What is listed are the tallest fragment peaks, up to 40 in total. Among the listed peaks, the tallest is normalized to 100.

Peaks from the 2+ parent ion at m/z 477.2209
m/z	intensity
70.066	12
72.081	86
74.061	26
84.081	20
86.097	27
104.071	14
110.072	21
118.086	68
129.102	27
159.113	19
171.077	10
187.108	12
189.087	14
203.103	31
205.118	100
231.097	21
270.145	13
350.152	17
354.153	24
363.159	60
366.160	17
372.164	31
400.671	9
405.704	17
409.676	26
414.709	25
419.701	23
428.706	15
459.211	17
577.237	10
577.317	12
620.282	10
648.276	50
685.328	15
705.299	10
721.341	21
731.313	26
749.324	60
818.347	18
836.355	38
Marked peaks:
m/z 118.086: y1 +V
m/z 205.118: y2 +S
m/z 577.237: b5
m/z 648.276: b6 +A
m/z 749.324: b7 +T
m/z 836.355: b8 +S
m/z 187.108: y2-H2O
m/z 685.328: b7-CH4SO
m/z 731.313: b7-H2O
m/z 366.160: b7-H2O^2+
m/z 818.347: b8-H2O
m/z 409.676: b8-H2O^2+
m/z 620.282: a6
m/z 171.077: int(TS-H2O)
m/z 189.087: int(TS)
m/z 72.081: V immonium
m/z 74.061: T immonium
Proposed peptides: {"REM[Oxidation]GSATSV": "99%"}
PTMs: oxidation on M3
Chemical formula: C36H64N12O16S
Precursor error: -1.2 ppm
Share of listed intensity explained: 55%
Bond coverage: 4 of 8
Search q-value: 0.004
Protein: Protein HIRA (HIRA, P54198)
Protein's organism: Homo sapiens
Residues whose order the peaks leave open: R1-S5

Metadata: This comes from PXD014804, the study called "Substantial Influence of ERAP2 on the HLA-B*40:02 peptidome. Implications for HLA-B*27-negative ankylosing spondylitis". Species: Homo sapiens. The sample: strain: HMy2.C1R transfected with HLA-B*40:02; material: B lymphoblastoid cells; extract: HLA class I-bound peptides (W6/32 immunoaffinity, acid elution). Which protease was used? None; the peptides were measured undigested. Peptides were fragmented with HCD and the spectra were recorded on Q Exactive.